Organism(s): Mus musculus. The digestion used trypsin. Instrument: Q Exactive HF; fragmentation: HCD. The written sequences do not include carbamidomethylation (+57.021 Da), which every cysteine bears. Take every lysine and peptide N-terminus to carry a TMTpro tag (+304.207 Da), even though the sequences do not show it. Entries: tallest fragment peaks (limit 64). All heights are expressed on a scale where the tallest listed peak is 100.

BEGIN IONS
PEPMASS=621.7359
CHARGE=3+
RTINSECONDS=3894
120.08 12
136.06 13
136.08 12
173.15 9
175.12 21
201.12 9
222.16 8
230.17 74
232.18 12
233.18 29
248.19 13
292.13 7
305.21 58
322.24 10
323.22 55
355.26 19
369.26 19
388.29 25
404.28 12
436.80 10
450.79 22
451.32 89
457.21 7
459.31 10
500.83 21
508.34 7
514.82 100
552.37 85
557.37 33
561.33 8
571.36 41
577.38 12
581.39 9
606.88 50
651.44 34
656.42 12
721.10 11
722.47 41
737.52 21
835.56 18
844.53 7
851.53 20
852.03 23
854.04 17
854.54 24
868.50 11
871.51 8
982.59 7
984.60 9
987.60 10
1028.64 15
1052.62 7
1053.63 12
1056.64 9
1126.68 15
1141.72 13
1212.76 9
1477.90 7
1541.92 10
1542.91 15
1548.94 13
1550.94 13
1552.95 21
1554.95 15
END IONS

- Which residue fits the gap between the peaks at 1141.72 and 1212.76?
  The match is alanine (A): gap 71.04, residue mass 71.04.

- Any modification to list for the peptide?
  No modifications to list.

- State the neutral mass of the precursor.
  With 1.00728 as the proton mass, (m/z − 1.00728) × 3 = 1862.186 Da.

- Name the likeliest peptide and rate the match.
  KYQIAVTK - 0.95

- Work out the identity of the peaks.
  - Y immonium, 136.08
- internal VT, 201.12
- internal YQ, 292.13
- tag ion, 305.21
- b(1)++, 369.26
- b(2)++, 450.79
- y(1), 451.32
- b(3)++, 514.82
- y(2), 552.37
- b(4)++, 571.36
- b(5)++, 606.88
- y(3), 651.44
- b(6)++, 656.42
- y(4), 722.47
- b(1), 737.52
- y(5), 835.56
- b(3), 1028.64
- y(7), 1126.68
- b(4), 1141.72
- b(5), 1212.76

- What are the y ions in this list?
  y1, y2, y3, y4, y5 and y7.